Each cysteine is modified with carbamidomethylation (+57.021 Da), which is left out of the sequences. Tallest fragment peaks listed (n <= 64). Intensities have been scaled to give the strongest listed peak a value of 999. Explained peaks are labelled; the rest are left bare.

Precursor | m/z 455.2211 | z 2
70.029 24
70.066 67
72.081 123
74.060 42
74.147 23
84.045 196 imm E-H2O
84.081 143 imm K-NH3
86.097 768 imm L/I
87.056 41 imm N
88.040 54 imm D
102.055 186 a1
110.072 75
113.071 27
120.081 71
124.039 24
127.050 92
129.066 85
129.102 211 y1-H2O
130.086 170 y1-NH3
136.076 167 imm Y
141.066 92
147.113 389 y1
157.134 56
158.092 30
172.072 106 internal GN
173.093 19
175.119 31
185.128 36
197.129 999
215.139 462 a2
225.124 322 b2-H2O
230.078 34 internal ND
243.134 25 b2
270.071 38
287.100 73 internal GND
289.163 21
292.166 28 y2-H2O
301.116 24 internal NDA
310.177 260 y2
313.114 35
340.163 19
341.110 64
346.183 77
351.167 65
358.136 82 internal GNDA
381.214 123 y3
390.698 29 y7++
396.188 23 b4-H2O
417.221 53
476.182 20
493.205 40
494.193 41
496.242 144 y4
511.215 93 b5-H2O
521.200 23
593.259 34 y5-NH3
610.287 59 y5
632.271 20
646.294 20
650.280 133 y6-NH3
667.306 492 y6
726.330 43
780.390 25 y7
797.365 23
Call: ELGNDAYK (prob. 0.99)
Cleavages seen: 7 of 7; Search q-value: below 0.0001; Organism: Mus musculus

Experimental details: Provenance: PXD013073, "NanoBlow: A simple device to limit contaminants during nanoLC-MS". The material is from Mus musculus. Sample details: material: brain tryptic digest; dose: 100 ng peptide injected. The protease here was trypsin. MS instrument: Q Exactive | fragmentation: HCD.